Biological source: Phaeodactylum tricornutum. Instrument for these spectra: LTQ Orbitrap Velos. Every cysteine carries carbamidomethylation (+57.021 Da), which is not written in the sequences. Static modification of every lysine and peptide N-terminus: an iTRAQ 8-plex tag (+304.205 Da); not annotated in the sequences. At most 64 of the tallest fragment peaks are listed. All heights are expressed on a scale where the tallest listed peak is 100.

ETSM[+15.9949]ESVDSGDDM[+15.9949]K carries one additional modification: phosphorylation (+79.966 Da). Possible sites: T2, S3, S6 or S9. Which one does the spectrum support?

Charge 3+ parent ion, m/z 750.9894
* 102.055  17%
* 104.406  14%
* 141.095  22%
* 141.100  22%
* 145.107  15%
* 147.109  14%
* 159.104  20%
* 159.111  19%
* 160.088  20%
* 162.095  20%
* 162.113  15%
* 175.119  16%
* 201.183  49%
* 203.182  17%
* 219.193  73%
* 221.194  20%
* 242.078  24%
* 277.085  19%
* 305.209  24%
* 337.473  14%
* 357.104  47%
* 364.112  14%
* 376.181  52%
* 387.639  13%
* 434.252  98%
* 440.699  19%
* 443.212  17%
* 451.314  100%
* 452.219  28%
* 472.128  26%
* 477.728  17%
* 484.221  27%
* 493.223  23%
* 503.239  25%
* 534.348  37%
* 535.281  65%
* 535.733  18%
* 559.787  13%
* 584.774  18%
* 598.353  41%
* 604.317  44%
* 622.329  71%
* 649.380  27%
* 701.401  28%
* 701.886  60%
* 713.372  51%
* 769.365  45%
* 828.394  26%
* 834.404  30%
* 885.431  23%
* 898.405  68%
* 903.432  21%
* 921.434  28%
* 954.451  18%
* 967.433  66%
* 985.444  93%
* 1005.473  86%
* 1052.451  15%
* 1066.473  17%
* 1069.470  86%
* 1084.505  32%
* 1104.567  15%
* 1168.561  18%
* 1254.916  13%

Take b6 at 985.444 and b7 at 1084.505: this evidence fits S9 and not S6. ion(s): b3 at 622.329, b5 at 898.405 and b6 at 985.444 | fits: S9 | does not fit: S3. Supporting ion data: b3 at 622.329, b5 at 898.405 and b6 at 985.444. Fit: S9, not T2. Site: S9. Peptide: ETSM[+15.9949]ESVDS[+79.9663]GDDM[+15.9949]K.

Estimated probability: 99%
Annotated peaks: 102.055 imm E; 277.085 int M[+15.9949]E; 305.209 tag ion; 364.112 int SM[+15.9949]E; 434.252 b1; 443.212 y5++; 451.314 y1; 477.728 y6-H3PO4++; 534.348 y2-CH4SO; 584.774 y8-H3PO4++; 598.353 y2; 604.317 b3-H2O; 622.329 b3; 649.380 y3-CH4SO; 713.372 y3; 769.365 b4; 828.394 y4; 834.404 b5-CH4SO; 885.431 y5; 898.405 b5; 921.434 b6-CH4SO; 954.451 y6-H3PO4; 967.433 b6-H2O; 985.444 b6; 1066.473 b7-H2O; 1069.470 y7-H3PO4; 1084.505 b7